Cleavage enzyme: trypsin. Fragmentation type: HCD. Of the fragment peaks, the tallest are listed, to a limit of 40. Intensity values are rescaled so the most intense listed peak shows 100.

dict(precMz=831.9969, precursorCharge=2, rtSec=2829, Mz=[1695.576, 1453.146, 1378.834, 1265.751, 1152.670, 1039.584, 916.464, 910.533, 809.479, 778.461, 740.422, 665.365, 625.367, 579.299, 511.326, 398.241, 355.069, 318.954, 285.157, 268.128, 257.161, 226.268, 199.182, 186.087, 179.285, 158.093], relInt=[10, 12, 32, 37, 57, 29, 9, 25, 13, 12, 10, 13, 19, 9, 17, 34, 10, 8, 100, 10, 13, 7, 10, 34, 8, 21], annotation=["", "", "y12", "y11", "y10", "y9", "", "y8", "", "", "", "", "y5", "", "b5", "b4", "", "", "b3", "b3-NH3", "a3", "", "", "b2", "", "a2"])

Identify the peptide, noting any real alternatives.
NAVLILETALHLVEK (very high)

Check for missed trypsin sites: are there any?
No missed sites.